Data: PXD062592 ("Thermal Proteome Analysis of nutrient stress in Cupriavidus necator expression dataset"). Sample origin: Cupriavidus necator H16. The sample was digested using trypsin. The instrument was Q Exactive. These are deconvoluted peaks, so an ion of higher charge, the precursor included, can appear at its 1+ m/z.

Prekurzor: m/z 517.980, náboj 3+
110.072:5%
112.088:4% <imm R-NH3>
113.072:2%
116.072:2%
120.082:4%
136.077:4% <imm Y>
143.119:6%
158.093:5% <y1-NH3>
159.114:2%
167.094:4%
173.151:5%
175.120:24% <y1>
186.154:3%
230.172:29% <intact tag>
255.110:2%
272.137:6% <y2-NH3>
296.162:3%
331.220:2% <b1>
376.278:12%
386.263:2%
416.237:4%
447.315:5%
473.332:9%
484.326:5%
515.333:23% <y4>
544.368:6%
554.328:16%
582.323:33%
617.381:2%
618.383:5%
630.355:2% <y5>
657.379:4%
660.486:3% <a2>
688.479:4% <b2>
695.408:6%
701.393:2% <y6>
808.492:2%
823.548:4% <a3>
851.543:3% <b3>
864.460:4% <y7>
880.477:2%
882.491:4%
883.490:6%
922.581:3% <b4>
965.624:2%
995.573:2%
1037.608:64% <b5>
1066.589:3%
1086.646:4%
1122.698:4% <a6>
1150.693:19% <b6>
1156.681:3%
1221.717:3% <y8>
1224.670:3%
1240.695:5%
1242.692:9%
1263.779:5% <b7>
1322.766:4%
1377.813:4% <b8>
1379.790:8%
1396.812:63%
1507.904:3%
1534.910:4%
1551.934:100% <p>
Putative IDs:
1. [TMT6plex]-TK[TMT6plex]YADLINR - 99%
PTMs: a TMT 6/10/11-plex tag on the N-terminus and a TMT 6/10/11-plex tag on K2; Molecular formula: C64[13C]8H120N16[15N]2O19; Calculated monoisotopic mass: 1550.9186 Da; Matched intensity: 54%; Protein's organism: Cupriavidus necator; Order not fixed by the main ion series: none